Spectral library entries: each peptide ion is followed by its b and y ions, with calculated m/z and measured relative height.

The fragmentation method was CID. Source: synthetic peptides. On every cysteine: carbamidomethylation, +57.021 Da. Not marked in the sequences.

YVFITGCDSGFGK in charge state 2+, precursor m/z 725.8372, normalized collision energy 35
(263.139 150) "b2"
(351.203 30) "y3"
(408.224 50) "y4"
(410.207 330) "b3"
(464.695 20) "y9++"
(495.256 240) "y5"
(521.237 10) "y10++"
(523.292 190) "b4"
(594.771 699) "y11++"
(610.283 70) "y6"
(624.339 250) "b5"
(644.306 30) "y12++"
(681.361 80) "b6"
(770.314 120) "y7"
(827.335 749) "y8"
(841.391 30) "b7"
(928.383 999) "y9"
(956.418 50) "b8"
(1041.467 330) "y10"
(1043.450 90) "b9"
(1100.472 30) "b10"
(1188.535 509) "y11"
(1247.540 140) "b11"
(1287.604 10) "y12"
(1304.562 30) "b12"

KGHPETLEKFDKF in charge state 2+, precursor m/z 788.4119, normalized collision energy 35
(294.181 80) "y2"
(323.183 150) "b3"
(409.208 40) "y3"
(549.278 40) "b5"
(556.277 60) "y4"
(584.311 50) "b10++"
(627.324 80) "y10++"
(641.825 370) "b11++"
(650.326 40) "b6"
(684.372 100) "y5"
(695.854 210) "y11++"
(705.872 999) "b12++"
(724.364 250) "y12++"
(763.410 60) "b7"
(813.414 40) "y6"
(892.452 160) "b8"
(926.498 20) "y7"
(1020.547 160) "b9"
(1027.546 70) "y8"
(1156.589 30) "y9"
(1167.616 70) "b10"
(1253.641 410) "y10"
(1282.643 280) "b11"
(1390.700 10) "y11"
(1447.722 20) "y12"

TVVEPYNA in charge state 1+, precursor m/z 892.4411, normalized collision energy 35
(367.161 20) "y3"
(429.234 20) "b4"
(464.214 999) "y4"
(526.287 20) "b5"
(593.257 190) "y5"
(689.350 90) "b6"
(692.325 260) "y6"
(803.393 240) "b7"

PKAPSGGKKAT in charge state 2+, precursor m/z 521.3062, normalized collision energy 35
(226.155 390) "b2"
(281.171 50) "y6++"
(297.192 480) "b3"
(298.164 50) "b7++"
(319.198 60) "y3"
(324.687 20) "y7++"
(373.214 60) "y8++"
(408.732 90) "y9++"
(426.259 250) "b9++"
(461.777 889) "b10++"
(472.780 220) "y10++"
(561.336 20) "y6"
(595.320 10) "b7"
(648.367 30) "y7"
(723.415 210) "b8"
(745.420 999) "y8"
(816.457 839) "y9"
(851.510 30) "b9"
(944.552 10) "y10"

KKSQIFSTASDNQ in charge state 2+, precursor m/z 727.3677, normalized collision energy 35
(257.197 73) "b2"
(261.119 268) "y2"
(344.229 37) "b3"
(376.146 61) "y3"
(410.240 37) "b7++"
(463.178 183) "y4"
(472.288 97) "b4"
(496.282 37) "b9++"
(534.215 219) "y5"
(539.798 49) "b10++"
(585.372 779) "b5"
(597.312 292) "b11++"
(635.263 219) "y6"
(654.333 999) "b12++"
(663.320 548) "y12++"
(732.440 158) "b6"
(819.472 402) "b7"
(869.364 463) "y8"
(920.520 426) "b8"
(982.448 97) "y9"
(991.557 670) "b9"
(1078.589 219) "b10"
(1110.506 49) "y10"
(1193.616 975) "b11"
(1197.538 85) "y11"
(1307.659 219) "b12"
(1325.633 134) "y12"

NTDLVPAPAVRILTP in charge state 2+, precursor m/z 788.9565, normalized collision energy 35
(330.202 10) "y3"
(331.125 40) "b3"
(444.209 100) "b4"
(543.277 360) "b5"
(599.388 40) "y5"
(640.330 20) "b6"
(680.901 100) "b13++"
(698.456 20) "y6"
(711.367 50) "b7"
(731.425 869) "b14++"
(866.546 70) "y8"
(978.525 30) "b10"
(1034.636 999) "y10"
(1133.704 50) "y11"
(1134.627 40) "b11"
(1247.711 20) "b12"
(1360.795 150) "b13"
(1361.815 100) "y13"
(1461.842 20) "b14"
(1462.863 10) "y14"

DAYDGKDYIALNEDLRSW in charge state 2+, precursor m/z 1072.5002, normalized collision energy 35
(448.230 145) "y3"
(465.162 72) "b4"
(521.230 14) "b9++"
(522.183 29) "b5"
(552.278 14) "y9++"
(561.314 984) "y4"
(613.290 14) "b11++"
(650.278 130) "b6"
(670.312 29) "b12++"
(676.341 217) "y5"
(690.351 29) "y11++"
(747.865 87) "y12++"
(765.305 246) "b7"
(792.347 29) "b14++"
(805.384 232) "y6"
(811.912 87) "y13++"
(840.423 970) "y14++"
(848.889 58) "b15++"
(897.936 116) "y15++"
(919.427 825) "y7"
(926.939 203) "b16++"
(928.368 261) "b8"
(1032.511 579) "y8"
(1041.452 449) "b9"
(1103.548 999) "y9"
(1112.490 159) "b10"
(1216.632 261) "y10"
(1225.573 159) "b11"
(1339.616 58) "b12"
(1379.695 319) "y11"
(1468.659 43) "b13"
(1494.722 188) "y12"
(1583.686 203) "b14"
(1679.839 58) "y14"
(1696.770 14) "b15"
(1794.866 14) "y15"

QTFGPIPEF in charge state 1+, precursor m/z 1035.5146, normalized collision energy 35
(392.182 974) "y3"
(434.203 25) "b4"
(505.266 38) "y4"
(531.256 25) "b5"
(602.318 202) "y5"
(644.340 999) "b6"
(659.340 506) "y6"
(741.393 63) "b7"
(806.408 759) "y7"
(870.436 885) "b8"
(907.456 51) "y8"

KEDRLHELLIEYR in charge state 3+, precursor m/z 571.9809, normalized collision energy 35
(175.119 40) "y1"
(258.145 20) "b2"
(290.658 10) "y4++"
(321.682 50) "b5++"
(338.182 929) "y2"
(347.200 10) "y5++"
(373.172 60) "b3"
(390.212 270) "b6++"
(454.733 430) "b7++"
(467.225 230) "y3"
(468.263 80) "y7++"
(511.275 729) "b8++"
(529.273 70) "b4"
(536.793 90) "y8++"
(580.309 430) "y4"
(593.335 20) "y9++"
(624.359 150) "b10++"
(642.357 40) "b5"
(671.385 210) "y10++"
(688.880 849) "b11++"
(693.393 519) "y5"
(728.899 500) "y11++"
(770.412 70) "b12++"
(779.416 90) "b6"
(793.420 999) "y12++"
(806.477 310) "y6"
(908.458 30) "b7"
(935.520 150) "y7"
(1021.543 10) "b8"

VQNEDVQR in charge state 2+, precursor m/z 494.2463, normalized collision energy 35
(175.119 100) "y1"
(228.134 310) "b2"
(303.178 100) "y2"
(342.177 50) "b3"
(402.246 60) "y3"
(444.712 180) "y7++"
(471.220 90) "b4"
(517.273 150) "y4"
(586.247 60) "b5"
(646.315 120) "y5"
(685.315 20) "b6"
(760.358 999) "y6"
(813.374 40) "b7"
(888.417 10) "y7"